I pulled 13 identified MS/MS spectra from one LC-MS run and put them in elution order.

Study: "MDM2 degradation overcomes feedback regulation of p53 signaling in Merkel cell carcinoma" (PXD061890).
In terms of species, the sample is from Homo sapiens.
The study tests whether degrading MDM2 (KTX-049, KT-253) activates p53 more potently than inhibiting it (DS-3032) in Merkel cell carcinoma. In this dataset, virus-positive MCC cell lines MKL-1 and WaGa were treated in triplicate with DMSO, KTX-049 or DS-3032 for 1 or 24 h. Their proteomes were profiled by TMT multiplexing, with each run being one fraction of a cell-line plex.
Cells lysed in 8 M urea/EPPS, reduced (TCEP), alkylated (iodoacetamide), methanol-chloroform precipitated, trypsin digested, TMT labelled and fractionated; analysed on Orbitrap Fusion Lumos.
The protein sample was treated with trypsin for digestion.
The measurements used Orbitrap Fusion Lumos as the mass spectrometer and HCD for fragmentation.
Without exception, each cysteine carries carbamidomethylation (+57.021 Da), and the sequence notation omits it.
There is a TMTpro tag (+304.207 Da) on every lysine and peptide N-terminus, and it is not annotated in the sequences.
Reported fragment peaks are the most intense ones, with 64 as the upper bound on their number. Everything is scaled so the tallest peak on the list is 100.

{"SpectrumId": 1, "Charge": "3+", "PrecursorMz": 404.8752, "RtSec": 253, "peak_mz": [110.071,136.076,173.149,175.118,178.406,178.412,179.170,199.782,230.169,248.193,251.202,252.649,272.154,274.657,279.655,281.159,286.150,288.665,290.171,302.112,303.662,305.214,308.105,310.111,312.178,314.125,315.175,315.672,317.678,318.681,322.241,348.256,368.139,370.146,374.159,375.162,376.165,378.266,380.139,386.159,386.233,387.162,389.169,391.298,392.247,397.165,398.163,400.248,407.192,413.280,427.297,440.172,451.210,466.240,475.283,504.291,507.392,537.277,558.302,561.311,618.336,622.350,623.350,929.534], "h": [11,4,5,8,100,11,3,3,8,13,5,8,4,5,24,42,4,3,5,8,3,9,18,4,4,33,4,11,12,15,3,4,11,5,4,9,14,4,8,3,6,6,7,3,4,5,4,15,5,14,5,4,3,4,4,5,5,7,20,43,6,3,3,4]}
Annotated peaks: 110.071 [imm H], 136.076 [imm Y], 175.118 [y1], 286.150 [y2-NH3], 305.214 [tag ion], 392.247 [b1], 466.240 [y3], 475.283 [b2-CH4SO], 537.277 [y4]
Putative peptide: SM(ox)HAYQR 90%
Modified residues: oxidation on M2; Elemental formula: C45[13C]7H82N14[15N]2O15S; Backbone bonds with an ion: 4 of 6; Neutral mass: 1211.604 Da

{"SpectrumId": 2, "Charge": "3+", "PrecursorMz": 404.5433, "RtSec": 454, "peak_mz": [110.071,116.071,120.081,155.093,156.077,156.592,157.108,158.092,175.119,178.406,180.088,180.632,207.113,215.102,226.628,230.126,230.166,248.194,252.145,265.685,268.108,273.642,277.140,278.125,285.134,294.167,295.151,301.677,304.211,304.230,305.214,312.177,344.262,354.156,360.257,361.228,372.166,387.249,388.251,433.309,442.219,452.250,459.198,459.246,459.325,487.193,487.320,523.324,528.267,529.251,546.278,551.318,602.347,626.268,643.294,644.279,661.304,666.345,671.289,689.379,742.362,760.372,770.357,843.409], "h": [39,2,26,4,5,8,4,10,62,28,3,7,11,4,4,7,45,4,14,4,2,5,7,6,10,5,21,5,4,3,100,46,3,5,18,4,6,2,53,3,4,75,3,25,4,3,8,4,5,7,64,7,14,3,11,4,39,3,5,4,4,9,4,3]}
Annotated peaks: 110.071 [imm H], 120.081 [imm F], 156.592 [y2++], 157.108 [y1-H2O], 158.092 [y1-NH3], 175.119 [y1], 215.102 [int(VD)], 230.126 [y3++], 273.642 [y4++], 285.134 [int(FH)], 294.167 [y2-H2O], 295.151 [y2-NH3], 305.214 [tag ion], 312.177 [y2], 354.156 [int(SFH-H2O)], 372.166 [int(SFH)], 442.219 [y3-NH3], 452.250 [b1], 459.246 [y3], 487.193 [int(DSFH)], 487.320 [b2-CH4SO], 523.324 [a2], 528.267 [y4-H2O], 529.251 [y4-NH3], 546.278 [y4], 551.318 [b2], 602.347 [b3-CH4SO], 643.294 [y5-H2O], 644.279 [y5-NH3], 661.304 [y5], 666.345 [b3], 689.379 [b4-CH4SO], 742.362 [y6-H2O], 760.372 [y6]
Putative peptide: M(ox)VDSFHR 99%
Modified residues: oxidation on M1; Elemental formula: C46[13C]7H83N13[15N]2O15S; Backbone bonds with an ion: 6 of 6; Neutral mass: 1210.608 Da

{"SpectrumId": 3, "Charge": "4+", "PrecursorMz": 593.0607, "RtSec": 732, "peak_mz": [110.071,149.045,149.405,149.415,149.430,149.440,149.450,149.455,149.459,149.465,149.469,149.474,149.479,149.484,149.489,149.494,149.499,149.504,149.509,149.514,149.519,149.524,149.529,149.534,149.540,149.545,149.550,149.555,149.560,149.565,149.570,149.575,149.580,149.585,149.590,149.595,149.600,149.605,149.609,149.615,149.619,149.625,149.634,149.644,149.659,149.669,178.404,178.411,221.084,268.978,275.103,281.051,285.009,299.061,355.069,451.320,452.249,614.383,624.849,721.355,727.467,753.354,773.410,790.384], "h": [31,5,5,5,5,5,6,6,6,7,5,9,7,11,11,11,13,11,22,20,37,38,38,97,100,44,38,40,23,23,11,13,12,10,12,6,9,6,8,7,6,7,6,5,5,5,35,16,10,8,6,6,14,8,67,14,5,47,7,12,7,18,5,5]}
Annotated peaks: 110.071 [imm H], 451.320 [y1], 452.249 [b1], 614.383 [y2], 624.849 [y8++], 727.467 [y3], 753.354 [b10++], 773.410 [b4-CH4SO]
Putative peptide: M(ox)QQEFHGPTEHIYK 90%
Modified residues: oxidation on M1; Elemental formula: C94[13C]14H163N23[15N]4O30S; Backbone bonds with an ion: 6 of 13; Neutral mass: 2368.214 Da

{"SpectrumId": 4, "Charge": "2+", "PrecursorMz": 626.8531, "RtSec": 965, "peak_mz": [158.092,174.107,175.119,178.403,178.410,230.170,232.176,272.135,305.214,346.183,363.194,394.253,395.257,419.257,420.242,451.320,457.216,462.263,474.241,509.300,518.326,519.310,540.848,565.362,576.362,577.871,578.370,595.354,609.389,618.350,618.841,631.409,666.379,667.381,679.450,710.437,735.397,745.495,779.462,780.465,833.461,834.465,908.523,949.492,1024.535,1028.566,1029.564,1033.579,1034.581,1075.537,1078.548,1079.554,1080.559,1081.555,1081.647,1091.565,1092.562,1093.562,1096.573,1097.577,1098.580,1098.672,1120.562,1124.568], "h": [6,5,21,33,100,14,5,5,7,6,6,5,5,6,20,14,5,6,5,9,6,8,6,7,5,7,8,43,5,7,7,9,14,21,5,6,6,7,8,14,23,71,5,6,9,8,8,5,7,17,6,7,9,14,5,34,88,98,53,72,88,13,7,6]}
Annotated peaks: 158.092 [y1-NH3], 175.119 [y1], 272.135 [y2-NH3], 305.214 [tag ion], 346.183 [y3], 420.242 [b1], 457.216 [y4-NH3], 474.241 [y4], 519.310 [b2], 666.379 [b3], 779.462 [b4], 833.461 [y7]
Putative peptide: DVFIQGNR 90%
Modified residues: only the fixed ones; Elemental formula: C49[13C]7H90N14[15N]2O16; Backbone bonds with an ion: 6 of 7; Neutral mass: 1251.692 Da

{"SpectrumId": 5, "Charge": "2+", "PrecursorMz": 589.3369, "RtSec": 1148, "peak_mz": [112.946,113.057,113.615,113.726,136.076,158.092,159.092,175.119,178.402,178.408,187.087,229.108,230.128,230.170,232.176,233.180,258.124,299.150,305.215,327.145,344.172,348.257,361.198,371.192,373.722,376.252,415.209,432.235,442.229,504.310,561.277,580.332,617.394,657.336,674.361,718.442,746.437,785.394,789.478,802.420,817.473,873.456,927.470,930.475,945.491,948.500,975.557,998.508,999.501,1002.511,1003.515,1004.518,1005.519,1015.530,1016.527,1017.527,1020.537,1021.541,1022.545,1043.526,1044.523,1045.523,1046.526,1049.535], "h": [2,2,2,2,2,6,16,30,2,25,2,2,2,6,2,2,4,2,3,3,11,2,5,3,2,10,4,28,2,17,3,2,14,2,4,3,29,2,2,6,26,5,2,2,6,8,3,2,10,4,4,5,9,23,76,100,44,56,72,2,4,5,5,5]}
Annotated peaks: 158.092 [y1-NH3], 159.092 [imm W], 175.119 [y1], 305.215 [tag ion], 344.172 [y2-NH3], 348.257 [a1], 361.198 [y2], 371.192 [int(QLE)], 376.252 [b1], 415.209 [y3-NH3], 432.235 [y3], 442.229 [int(QLEA)], 504.310 [b2], 561.277 [y4], 580.332 [precursor-H2O++], 617.394 [b3], 657.336 [y5-NH3], 674.361 [y5], 718.442 [a4], 746.437 [b4], 785.394 [y6-NH3], 789.478 [a5], 802.420 [y6], 817.473 [b5]
Putative peptide: AQLEAWR 99%
Modified residues: only the fixed ones; Elemental formula: C47[13C]7H85N13[15N]2O14; Backbone bonds with an ion: 6 of 6; Neutral mass: 1176.659 Da

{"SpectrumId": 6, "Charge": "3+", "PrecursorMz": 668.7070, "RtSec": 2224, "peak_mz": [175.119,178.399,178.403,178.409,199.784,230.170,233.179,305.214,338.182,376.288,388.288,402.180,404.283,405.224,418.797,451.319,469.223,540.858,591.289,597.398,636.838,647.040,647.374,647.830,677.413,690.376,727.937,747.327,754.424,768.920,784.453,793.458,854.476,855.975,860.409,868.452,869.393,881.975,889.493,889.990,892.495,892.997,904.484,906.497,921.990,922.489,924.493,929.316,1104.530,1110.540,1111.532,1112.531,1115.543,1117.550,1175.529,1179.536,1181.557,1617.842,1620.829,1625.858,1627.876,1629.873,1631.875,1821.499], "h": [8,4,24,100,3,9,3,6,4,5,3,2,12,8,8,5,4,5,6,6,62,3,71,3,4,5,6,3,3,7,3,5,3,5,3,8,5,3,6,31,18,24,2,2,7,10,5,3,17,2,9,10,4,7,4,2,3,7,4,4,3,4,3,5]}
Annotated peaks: 175.119 [y1], 305.214 [tag ion], 376.288 [a1], 402.180 [y3-NH3], 404.283 [b1], 418.797 [b2++], 540.858 [b4++], 597.398 [b5++], 647.374 [precursor-CH4SO+++], 677.413 [b6++], 727.937 [b7++], 747.327 [y6-CH4SO], 784.453 [b8-H2O++], 793.458 [b8++], 860.409 [y7-CH4SO], 906.497 [b10-H2O++], 1104.530 [y9-CH4SO]
Putative peptide: VKPFICTMPM(ox)R 90%
Modified residues: oxidation on M10; Elemental formula: C77[13C]14H152N18[15N]4O21S3; Backbone bonds with an ion: 8 of 10; Neutral mass: 2003.099 Da

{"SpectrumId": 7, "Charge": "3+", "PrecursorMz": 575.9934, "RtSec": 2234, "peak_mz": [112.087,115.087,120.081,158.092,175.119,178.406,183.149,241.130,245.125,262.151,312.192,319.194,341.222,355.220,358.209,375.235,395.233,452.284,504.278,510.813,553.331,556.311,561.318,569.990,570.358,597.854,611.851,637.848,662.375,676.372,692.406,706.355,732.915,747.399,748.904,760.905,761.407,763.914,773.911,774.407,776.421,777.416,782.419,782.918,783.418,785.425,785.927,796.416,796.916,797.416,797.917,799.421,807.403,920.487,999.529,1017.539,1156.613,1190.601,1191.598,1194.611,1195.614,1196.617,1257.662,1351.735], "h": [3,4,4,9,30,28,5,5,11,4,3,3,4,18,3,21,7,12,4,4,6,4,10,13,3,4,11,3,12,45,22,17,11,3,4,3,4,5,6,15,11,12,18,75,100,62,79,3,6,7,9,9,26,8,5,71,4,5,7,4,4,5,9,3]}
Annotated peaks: 112.087 [imm R-NH3], 120.081 [imm F], 158.092 [y1-NH3], 175.119 [y1], 245.125 [y2-NH3], 262.151 [y2], 312.192 [int(PLT)], 355.220 [b3++], 358.209 [y3-NH3], 375.235 [y3], 395.233 [b4-NH3++], 452.284 [b1], 504.278 [y4], 510.813 [b6++], 553.331 [b2], 569.990 [precursor-H2O+++], 611.851 [b8++], 637.848 [y11++], 676.372 [b9++], 692.406 [b3-NH3], 706.355 [y6], 732.915 [b10++], 807.403 [y7], 920.487 [y8], 999.529 [y9-H2O], 1017.539 [y9], 1156.613 [y10-NH3], 1257.662 [y11-NH3], 1351.735 [b9]
Putative peptide: FTRPLTMAELSR 99%
Modified residues: only the fixed ones; Elemental formula: C70[13C]7H129N19[15N]2O21S; Backbone bonds with an ion: 10 of 11; Neutral mass: 1724.958 Da

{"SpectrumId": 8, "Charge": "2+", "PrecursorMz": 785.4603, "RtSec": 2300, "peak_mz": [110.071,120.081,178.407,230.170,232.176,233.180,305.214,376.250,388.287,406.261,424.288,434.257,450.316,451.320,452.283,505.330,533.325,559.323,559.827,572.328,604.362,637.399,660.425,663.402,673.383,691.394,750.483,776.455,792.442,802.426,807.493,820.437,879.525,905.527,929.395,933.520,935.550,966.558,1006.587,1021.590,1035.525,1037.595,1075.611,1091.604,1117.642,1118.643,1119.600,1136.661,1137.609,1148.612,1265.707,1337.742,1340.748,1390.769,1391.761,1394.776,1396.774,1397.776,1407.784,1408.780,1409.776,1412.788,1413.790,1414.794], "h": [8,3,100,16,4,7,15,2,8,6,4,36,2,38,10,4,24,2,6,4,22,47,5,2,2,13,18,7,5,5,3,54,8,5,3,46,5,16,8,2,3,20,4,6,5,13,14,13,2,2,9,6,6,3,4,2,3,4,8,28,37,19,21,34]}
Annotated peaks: 305.214 [tag ion], 406.261 [a1], 434.257 [b1], 451.320 [y1], 505.330 [a2], 533.325 [b2], 559.827 [y7-H2O++], 604.362 [b3], 637.399 [y2], 663.402 [a4], 673.383 [b4-H2O], 691.394 [b4], 750.483 [y3], 776.455 [precursor-H2O++], 792.442 [a5], 802.426 [b5-H2O], 820.437 [b5], 879.525 [y4], 905.527 [a6], 933.520 [b6], 966.558 [y5], 1037.595 [y6], 1091.604 [a7], 1118.643 [y7-H2O], 1119.600 [b7], 1136.661 [y7]
Putative peptide: EVASEIWK 99%
Modified residues: only the fixed ones; Elemental formula: C60[13C]14H118N12[15N]4O20; Backbone bonds with an ion: 7 of 7; Neutral mass: 1568.906 Da
Probably mixed in: EIIFQAHIEEM(ox)NEK/3 at m/z 785.76, with 660.425 [b3], 807.493 [b4], 935.550 [b5], 1006.587 [b6]

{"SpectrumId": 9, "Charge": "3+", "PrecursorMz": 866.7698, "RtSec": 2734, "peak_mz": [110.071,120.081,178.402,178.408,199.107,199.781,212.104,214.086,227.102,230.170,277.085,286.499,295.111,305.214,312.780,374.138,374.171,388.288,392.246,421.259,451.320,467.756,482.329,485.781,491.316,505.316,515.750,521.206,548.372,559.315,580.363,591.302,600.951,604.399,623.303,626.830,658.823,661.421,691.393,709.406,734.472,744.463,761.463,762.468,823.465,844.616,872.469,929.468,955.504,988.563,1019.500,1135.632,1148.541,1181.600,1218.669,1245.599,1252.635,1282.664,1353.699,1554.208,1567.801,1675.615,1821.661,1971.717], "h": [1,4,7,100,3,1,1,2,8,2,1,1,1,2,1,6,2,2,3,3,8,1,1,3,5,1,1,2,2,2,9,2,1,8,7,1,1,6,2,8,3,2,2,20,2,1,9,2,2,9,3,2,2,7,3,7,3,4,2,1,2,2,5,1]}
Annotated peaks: 120.081 [imm F], 305.214 [tag ion], 374.138 [int(PEM(ox))], 374.171 [int(PEF)], 392.246 [b1], 451.320 [y1], 491.316 [b2], 521.206 [int(PEFM(ox))], 580.363 [y2], 591.302 [y7-CH4SO++], 604.399 [b3], 623.303 [y7++], 658.823 [y8++], 661.421 [b4], 691.393 [y3-H2O], 709.406 [y3], 734.472 [a5], 744.463 [b5-H2O], 762.468 [b5], 872.469 [y4], 955.504 [y5-CH4SO], 988.563 [b7], 1019.500 [y5], 1135.632 [b8], 1148.541 [y6], 1181.600 [y7-CH4SO], 1218.669 [b9-CH4SO], 1245.599 [y7], 1252.635 [y8-CH4SO], 1282.664 [b9], 1353.699 [b10]
Putative peptide: SVIGTPEFM(ox)APEM(ox)YEEK 99%
Modified residues: oxidation on M9 and oxidation on M13; Elemental formula: C103[13C]14H182N20[15N]4O37S2; Backbone bonds with an ion: 15 of 16; Neutral mass: 2597.288 Da

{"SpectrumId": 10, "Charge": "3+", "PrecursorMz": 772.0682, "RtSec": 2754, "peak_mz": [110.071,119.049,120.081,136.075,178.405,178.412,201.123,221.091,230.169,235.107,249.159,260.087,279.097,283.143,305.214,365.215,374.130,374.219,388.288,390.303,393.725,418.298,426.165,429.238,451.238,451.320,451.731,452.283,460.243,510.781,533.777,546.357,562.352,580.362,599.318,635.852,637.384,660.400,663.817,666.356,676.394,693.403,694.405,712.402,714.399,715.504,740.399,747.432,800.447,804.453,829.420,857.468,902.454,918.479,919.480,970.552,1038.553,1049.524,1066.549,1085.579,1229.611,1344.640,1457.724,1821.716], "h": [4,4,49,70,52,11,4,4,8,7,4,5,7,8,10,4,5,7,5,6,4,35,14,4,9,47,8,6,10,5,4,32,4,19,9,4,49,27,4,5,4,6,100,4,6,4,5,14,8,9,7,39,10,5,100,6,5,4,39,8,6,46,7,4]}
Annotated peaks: 120.081 [imm F], 136.075 [imm Y], 221.091 [int(YG)], 260.087 [int(SGD)], 279.097 [int(YD)], 305.214 [tag ion], 374.130 [int(NSGD)], 390.303 [a1], 418.298 [b1], 426.165 [int(DFY)], 429.238 [y5++], 451.320 [y1], 546.357 [b2], 562.352 [y2-H2O], 580.362 [y2], 637.384 [y3], 660.400 [b3], 676.394 [y4-H2O], 694.405 [y4], 747.432 [b4], 804.453 [b5], 857.468 [y5], 902.454 [b6-NH3], 919.480 [b6], 970.552 [y6], 1038.553 [a7], 1049.524 [b7-NH3], 1066.549 [b7], 1085.579 [y7], 1229.611 [b8], 1344.640 [b9], 1457.724 [b10]
Putative peptide: IQNSGDFYDLYGGEK 99%
Modified residues: only the fixed ones; Elemental formula: C92[13C]14H158N20[15N]4O33; Backbone bonds with an ion: 14 of 14; Neutral mass: 2313.183 Da

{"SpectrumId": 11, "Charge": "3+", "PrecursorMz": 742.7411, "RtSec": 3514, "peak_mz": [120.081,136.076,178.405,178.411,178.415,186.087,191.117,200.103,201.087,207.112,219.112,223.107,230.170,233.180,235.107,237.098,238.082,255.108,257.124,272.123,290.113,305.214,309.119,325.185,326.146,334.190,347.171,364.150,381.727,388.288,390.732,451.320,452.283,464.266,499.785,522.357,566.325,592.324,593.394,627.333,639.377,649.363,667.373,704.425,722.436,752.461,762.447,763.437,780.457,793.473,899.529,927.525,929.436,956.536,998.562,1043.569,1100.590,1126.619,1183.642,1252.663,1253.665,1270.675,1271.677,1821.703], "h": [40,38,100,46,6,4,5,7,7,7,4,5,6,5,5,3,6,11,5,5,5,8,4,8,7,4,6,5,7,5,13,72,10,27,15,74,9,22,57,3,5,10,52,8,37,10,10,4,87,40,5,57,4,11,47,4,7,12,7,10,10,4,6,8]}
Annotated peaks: 120.081 [imm F], 136.076 [imm Y], 186.087 [int(QG)], 191.117 [int(FA-CO)], 200.103 [int(AQ)], 201.087 [int(AE)], 207.112 [int(YA-CO)], 219.112 [int(FA)], 235.107 [int(YA)], 257.124 [int(AQG)], 272.123 [int(AEA)], 305.214 [tag ion], 347.171 [int(FAQ)], 364.150 [int(YAE)], 451.320 [y1], 452.283 [b1], 522.357 [y2], 566.325 [b2], 593.394 [y3], 639.377 [a3], 649.363 [b3-H2O], 667.373 [b3], 704.425 [y4-H2O], 722.436 [y4], 752.461 [a4], 762.447 [b4-H2O], 763.437 [b4-NH3], 780.457 [b4], 793.473 [y5], 899.529 [a5], 927.525 [b5], 956.536 [y6], 998.562 [b6], 1043.569 [y7], 1100.590 [y8], 1126.619 [b7], 1183.642 [b8], 1252.663 [b9-H2O], 1253.665 [b9-H2O isotope], 1270.675 [b9]
Putative peptide: FNTLFAQGSYAEAAK 99%
Modified residues: only the fixed ones; Elemental formula: C90[13C]14H158N20[15N]4O29; Backbone bonds with an ion: 14 of 14; Neutral mass: 2225.201 Da

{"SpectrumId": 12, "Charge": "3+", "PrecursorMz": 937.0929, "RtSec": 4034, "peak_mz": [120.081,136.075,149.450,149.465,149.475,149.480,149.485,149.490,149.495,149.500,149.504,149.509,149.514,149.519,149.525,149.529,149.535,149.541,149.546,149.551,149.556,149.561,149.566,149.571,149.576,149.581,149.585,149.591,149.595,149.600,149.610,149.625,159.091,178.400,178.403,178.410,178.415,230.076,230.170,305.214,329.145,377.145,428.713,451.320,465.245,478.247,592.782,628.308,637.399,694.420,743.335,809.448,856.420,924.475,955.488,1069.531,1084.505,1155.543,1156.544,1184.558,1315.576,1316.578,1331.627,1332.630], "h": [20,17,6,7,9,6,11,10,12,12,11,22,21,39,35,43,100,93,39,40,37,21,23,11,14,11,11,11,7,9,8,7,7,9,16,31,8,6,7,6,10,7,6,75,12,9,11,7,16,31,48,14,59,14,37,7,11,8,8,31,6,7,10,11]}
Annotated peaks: 120.081 [imm F], 136.075 [imm Y], 159.091 [imm W], 305.214 [tag ion], 329.145 [int(VND)], 377.145 [int(NDF)], 451.320 [y1], 465.245 [b1], 628.308 [b2], 637.399 [y2], 694.420 [y3], 743.335 [b3], 809.448 [y4], 856.420 [b4], 924.475 [y5], 955.488 [b5], 1069.531 [b6], 1084.505 [y6], 1155.543 [y7], 1156.544 [y7 isotope], 1184.558 [b7], 1315.576 [y8], 1316.578 [y8 isotope], 1331.627 [b8], 1332.630 [b8 isotope]
Putative peptide: CYDLVNDFYCACDDGWK 99%
Modified residues: only the fixed ones; Elemental formula: C111[13C]14H179N25[15N]4O38S3; Backbone bonds with an ion: 16 of 16; Neutral mass: 2808.257 Da

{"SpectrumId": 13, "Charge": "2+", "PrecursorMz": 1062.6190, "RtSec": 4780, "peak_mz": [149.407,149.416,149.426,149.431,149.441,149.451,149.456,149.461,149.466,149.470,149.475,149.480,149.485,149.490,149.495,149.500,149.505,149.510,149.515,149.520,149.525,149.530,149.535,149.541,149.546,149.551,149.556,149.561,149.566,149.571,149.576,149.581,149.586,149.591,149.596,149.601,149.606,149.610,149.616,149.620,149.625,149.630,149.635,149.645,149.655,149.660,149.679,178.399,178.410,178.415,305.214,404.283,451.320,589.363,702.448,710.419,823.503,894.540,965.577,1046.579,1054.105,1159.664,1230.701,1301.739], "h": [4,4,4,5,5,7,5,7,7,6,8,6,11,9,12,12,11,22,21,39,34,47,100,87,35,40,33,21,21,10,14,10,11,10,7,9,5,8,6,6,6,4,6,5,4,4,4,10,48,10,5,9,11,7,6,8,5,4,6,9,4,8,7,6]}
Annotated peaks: 305.214 [tag ion], 404.283 [b1], 451.320 [y1], 589.363 [b3], 702.448 [b4], 710.419 [y3], 823.503 [y4], 894.540 [y5], 965.577 [y6], 1046.579 [b8], 1054.105 [precursor-NH3++], 1159.664 [b9], 1230.701 [b10], 1301.739 [b11]
Putative peptide: VGQLSEGAIAAIMQK 90%
Modified residues: only the fixed ones; Elemental formula: C81[13C]14H164N20[15N]4O27S; Backbone bonds with an ion: 9 of 14; Neutral mass: 2123.223 Da